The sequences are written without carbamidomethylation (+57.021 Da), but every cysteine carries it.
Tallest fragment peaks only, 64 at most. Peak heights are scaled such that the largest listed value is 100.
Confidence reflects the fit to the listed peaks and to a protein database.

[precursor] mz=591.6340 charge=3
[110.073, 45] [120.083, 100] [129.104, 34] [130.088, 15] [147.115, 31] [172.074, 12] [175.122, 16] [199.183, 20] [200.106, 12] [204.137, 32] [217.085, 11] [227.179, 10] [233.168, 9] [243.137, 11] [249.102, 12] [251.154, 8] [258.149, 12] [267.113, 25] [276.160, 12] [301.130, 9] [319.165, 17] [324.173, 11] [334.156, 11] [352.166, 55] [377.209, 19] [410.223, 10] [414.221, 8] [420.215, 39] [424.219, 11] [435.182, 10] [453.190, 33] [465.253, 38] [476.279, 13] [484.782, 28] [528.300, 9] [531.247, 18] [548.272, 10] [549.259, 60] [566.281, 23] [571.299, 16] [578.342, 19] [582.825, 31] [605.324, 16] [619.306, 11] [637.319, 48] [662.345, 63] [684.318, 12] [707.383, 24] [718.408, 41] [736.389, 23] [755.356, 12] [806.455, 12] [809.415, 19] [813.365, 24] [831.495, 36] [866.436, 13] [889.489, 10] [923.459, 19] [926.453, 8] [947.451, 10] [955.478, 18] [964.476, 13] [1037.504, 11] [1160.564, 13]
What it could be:
1) EHWIAVNGGFLETDGK (0.99)
Formula: C80H117N21O25
Theoretical neutral mass: 1771.8529 Da
Precursor mass error: +15.3 ppm
Share of listed intensity explained: 56%
Bond coverage: 14 of 15
Source protein: ATP synthase epsilon chain (atpC, A0A1D2LG01)
Neutral mass: 1771.880 Da
Order not shown by the fragments: E1-H2
Annotation: {"110.073": "imm. H", "120.083": "imm. F", "129.104": "y1-H2O", "130.088": "y1-NH3", "147.115": "y1", "172.074": "int NG", "204.137": "y2", "217.085": "int TD", "243.137": "int LE", "249.102": "b2-H2O", "267.113": "b2", "319.165": "y3", "420.215": "y4", "435.182": "b3-H2O", "453.190": "b3", "531.247": "y5-H2O", "548.272": "b4-H2O", "549.259": "y5", "566.281": "b4", "619.306": "b5-H2O", "637.319": "b5", "662.345": "y6", "736.389": "b6", "809.415": "y7", "866.436": "y8", "923.459": "y9", "947.451": "b9-NH3", "964.476": "b9", "1037.504": "y10"}

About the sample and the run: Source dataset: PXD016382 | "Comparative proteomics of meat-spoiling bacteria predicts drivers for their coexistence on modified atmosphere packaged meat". Conditions of this sample: material: bacterial cells; medium: meat simulation medium; time: exponential growth phase. The digestion used trypsin. Instrument: Q Exactive HF-X, HCD.